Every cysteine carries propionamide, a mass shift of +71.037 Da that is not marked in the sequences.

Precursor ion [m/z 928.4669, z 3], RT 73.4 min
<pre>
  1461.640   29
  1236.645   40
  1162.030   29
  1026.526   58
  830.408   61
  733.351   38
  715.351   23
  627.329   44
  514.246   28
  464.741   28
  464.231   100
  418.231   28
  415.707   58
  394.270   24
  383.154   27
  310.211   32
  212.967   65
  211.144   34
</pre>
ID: EAEALLQSM(ox)GLTAESPIVPPPMSPSSK
Match confidence: good
Modified residues: oxidation on M9
Elemental formula: C120H199N29O42S2
Precursor mass error: +0.7 ppm
Share of listed intensity explained: 77%
Protein: Cytoplasmic dynein 1 intermediate chain 2 (DYNC1I2, Q0III3)
Species: Bos taurus
Observed mass: 2782.379 Da
Assignments: 211.144 -> internal PI, 310.211 -> internal PIV, 383.154 -> b4-H2O, 415.707 -> y8^2, 418.231 -> y4, 464.231 -> y9^2, 514.246 -> b5, 627.329 -> b6, 715.351 -> y7-H2O, 733.351 -> y7, 830.408 -> y8, 1026.526 -> y10, 1236.645 -> y12

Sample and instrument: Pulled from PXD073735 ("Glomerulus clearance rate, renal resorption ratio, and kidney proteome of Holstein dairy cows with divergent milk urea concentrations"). The specimen is from Bos taurus. The sample: strain: German Holstein; material: kidney cortex and medulla; medium: total mixed ration, 15% crude protein. Proteolysis: trypsin. For these measurements the instrument was Q Exactive HF.